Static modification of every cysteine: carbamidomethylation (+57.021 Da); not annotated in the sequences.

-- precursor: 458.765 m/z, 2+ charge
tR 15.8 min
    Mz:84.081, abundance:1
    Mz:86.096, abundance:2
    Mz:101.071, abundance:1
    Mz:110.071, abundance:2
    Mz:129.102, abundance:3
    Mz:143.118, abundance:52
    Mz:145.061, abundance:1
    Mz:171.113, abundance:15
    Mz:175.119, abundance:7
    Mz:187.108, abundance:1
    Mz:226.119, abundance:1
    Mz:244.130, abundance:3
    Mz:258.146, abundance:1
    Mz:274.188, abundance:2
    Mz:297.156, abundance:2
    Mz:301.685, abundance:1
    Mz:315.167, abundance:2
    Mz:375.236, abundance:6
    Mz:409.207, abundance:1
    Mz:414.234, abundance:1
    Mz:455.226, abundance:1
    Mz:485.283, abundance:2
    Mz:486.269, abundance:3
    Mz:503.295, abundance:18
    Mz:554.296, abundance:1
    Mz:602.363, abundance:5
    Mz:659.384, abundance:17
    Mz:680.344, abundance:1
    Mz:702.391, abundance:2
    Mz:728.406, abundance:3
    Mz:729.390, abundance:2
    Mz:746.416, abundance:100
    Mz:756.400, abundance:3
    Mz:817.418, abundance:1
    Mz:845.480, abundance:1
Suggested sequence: AVSGVQTVR
Posterior probability: 0.99
Modifications: none | Formula: C38H69N13O13 | Cleavages seen: 8 of 8 | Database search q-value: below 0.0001 | Organism: Toxoplasma gondii | Stretches of unproven order: none
Fragment assignments:
    Mz:84.081, abundance:1, ann:n/a
    Mz:86.096, abundance:2, ann:n/a
    Mz:101.071, abundance:1, ann:imm(Q)
    Mz:110.071, abundance:2, ann:n/a
    Mz:129.102, abundance:3, ann:n/a
    Mz:143.118, abundance:52, ann:a2
    Mz:145.061, abundance:1, ann:int SG
    Mz:171.113, abundance:15, ann:b2
    Mz:175.119, abundance:7, ann:y1
    Mz:187.108, abundance:1, ann:int VS
    Mz:226.119, abundance:1, ann:int VSG-H2O
    Mz:244.130, abundance:3, ann:int VSG
    Mz:258.146, abundance:1, ann:b3
    Mz:274.188, abundance:2, ann:y2
    Mz:297.156, abundance:2, ann:b4-H2O
    Mz:301.685, abundance:1, ann:y5 2+
    Mz:315.167, abundance:2, ann:b4
    Mz:375.236, abundance:6, ann:y3
    Mz:409.207, abundance:1, ann:n/a
    Mz:414.234, abundance:1, ann:b5
    Mz:455.226, abundance:1, ann:n/a
    Mz:485.283, abundance:2, ann:y4-H2O
    Mz:486.269, abundance:3, ann:y4-NH3
    Mz:503.295, abundance:18, ann:y4
    Mz:554.296, abundance:1, ann:n/a
    Mz:602.363, abundance:5, ann:y5
    Mz:659.384, abundance:17, ann:y6
    Mz:680.344, abundance:1, ann:n/a
    Mz:702.391, abundance:2, ann:n/a
    Mz:728.406, abundance:3, ann:y7-H2O
    Mz:729.390, abundance:2, ann:y7-NH3
    Mz:746.416, abundance:100, ann:y7
    Mz:756.400, abundance:3, ann:n/a
    Mz:817.418, abundance:1, ann:n/a
    Mz:845.480, abundance:1, ann:y8

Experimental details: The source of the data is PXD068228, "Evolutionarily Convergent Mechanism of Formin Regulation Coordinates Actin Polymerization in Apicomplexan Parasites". The material is from Toxoplasma gondii ME49. Digestion enzyme: trypsin. Measured on Orbitrap Eclipse.